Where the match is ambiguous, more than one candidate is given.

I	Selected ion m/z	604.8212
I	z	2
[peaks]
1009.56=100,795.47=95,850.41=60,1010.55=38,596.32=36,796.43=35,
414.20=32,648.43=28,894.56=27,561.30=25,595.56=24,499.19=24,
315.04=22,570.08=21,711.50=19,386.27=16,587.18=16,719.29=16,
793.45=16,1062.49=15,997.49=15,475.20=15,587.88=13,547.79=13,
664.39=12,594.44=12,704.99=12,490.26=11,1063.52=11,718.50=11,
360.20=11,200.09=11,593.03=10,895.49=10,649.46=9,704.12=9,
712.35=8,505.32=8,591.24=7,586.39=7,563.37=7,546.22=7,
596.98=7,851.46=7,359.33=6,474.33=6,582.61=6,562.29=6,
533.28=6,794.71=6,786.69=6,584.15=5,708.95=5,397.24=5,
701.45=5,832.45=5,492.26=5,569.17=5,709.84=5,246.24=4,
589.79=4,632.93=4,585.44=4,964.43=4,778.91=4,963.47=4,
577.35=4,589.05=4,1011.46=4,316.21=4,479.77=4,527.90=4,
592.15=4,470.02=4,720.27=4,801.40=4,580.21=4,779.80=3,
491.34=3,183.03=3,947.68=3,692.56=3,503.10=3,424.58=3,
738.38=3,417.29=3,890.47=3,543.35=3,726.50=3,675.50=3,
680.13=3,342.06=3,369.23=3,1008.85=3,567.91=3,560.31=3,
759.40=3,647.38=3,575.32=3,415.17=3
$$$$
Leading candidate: AQDVFSAMLVK
Match probability: 99%
Formula: C54H89N13O16S | Calculated monoisotopic mass: 1207.6271 Da | Precursor mass error: +0.6 ppm | Matched intensity: 54% | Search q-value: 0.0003
Ions assigned: b2-NH3 183.03, b2 200.09, y2 246.24, b3 315.04, y3 359.33, a4 386.27, b4-NH3 397.24, b4 414.20, b4 M+1 415.17, y4 490.26, y4 M+1 491.34, a5 533.28, b5 or y5 561.30, y6 648.43, y6 M+1 649.46, b7 719.29, b7 M+1 720.27, y7 795.47, y7 M+1 796.43, b8-H2O 832.45, b8 850.41, b8 M+1 851.46, y8 894.56, y8 M+1 895.49, b9 963.47, y9 1009.56, y9 M+1 1010.55, b10 1062.49, b10 M+1 1063.52

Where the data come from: Organism(s): Ceratopteris richardii. Recorded for this sample: run type: fraction series; material: frond extract; extract: native extract, size exclusion chromatography. Proteolytic enzyme: trypsin. The mass spectrometer was Orbitrap Fusion. Low-resolution MS/MS; allow 0.5 m/z on fragment masses.